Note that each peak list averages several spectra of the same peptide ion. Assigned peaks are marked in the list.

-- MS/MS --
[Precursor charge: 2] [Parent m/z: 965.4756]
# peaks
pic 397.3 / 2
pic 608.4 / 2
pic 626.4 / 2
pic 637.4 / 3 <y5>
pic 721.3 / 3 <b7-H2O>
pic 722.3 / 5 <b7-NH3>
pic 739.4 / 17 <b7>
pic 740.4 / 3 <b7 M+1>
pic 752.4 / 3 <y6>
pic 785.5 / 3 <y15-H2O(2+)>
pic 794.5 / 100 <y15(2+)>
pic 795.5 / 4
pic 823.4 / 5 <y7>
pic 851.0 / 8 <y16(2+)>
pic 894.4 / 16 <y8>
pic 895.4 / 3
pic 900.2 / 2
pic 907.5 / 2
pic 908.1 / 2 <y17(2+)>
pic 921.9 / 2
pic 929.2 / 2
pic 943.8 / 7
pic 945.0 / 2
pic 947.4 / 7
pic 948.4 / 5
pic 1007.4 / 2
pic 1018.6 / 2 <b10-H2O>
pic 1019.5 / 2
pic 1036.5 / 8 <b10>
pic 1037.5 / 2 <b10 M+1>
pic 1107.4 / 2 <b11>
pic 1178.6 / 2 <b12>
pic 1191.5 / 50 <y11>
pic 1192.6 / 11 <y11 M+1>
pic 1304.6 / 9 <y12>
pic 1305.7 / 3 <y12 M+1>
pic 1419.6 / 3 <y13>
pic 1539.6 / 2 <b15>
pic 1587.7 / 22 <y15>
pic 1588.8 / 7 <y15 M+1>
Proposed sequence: DNIPADLPSIAADFVEDK, 0.99
Formula: C85H132N20O31; Matched intensity: 87%

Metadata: Sample: Rattus norvegicus. These are CID spectra. Fragment tolerance: 0.5 m/z.